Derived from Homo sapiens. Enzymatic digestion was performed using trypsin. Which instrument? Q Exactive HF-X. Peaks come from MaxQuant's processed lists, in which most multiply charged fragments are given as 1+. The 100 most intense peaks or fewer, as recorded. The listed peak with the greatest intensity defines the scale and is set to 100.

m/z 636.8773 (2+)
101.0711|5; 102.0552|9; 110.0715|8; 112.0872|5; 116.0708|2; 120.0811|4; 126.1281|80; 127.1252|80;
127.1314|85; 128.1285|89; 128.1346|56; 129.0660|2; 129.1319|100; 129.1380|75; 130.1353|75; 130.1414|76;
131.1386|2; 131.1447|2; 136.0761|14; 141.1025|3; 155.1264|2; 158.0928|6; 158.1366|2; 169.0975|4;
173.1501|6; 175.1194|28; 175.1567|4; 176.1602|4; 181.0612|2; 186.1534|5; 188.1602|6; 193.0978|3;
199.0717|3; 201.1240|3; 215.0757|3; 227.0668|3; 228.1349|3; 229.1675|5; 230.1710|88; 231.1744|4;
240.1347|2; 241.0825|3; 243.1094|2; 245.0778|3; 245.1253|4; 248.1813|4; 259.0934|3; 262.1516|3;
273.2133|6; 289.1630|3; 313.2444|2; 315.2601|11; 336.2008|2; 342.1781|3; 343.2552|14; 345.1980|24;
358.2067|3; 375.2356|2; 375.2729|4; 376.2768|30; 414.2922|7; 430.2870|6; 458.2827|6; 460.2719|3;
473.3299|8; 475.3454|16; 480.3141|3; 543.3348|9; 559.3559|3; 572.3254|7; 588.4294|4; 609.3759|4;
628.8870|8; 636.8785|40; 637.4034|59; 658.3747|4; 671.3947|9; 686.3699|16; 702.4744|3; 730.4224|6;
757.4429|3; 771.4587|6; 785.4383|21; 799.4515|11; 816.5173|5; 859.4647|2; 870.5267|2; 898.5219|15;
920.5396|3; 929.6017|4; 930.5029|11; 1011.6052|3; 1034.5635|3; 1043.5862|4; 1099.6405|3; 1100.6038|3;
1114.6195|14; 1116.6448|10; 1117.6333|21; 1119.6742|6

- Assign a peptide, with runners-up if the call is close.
  [TMT6plex]-LAEQNILSR [very strong]

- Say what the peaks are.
  - 129.13: reporter ion
- 128.13: reporter ion
- 230.17: whole tag
- 127.13: reporter ion
- 126.13: reporter ion
- 127.13: reporter ion
- 130.14: reporter ion
- 129.14: reporter ion
- 130.14: reporter ion
- 128.13: reporter ion
- 636.88: precursor²⁺
- 175.12: y1
- 785.44: b5
- 898.52: b6
- 343.26: b1
- 315.26: a1
- 930.50: y8
- 543.33: b3
- 102.06: E immonium
- 671.39: b4
- 414.29: b2
- 730.42: y6
- 158.09: y1-NH3
- 112.09: R-NH3 immonium
- 101.07: Q immonium
- 231.17: whole tag 13C
- 245.13: y2-NH3
- 262.15: y2
- 757.44: a5
- 358.21: y3-NH3
- 1011.61: b7
- 375.24: y3
- 859.46: y7
- 870.53: a6
- 131.14: reporter ion
- 131.14: reporter ion

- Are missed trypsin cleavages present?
  There are none.

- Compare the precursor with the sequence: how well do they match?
  Since the calculated m/z is 636.8773, the error works out to 0.0 ppm.

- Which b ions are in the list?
  b1, b2, b3, b4, b5, b6 and b7.

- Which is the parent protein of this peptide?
  Centrosomal protein of 290 kDa (CEP290, O15078), residues 1490 to 1498.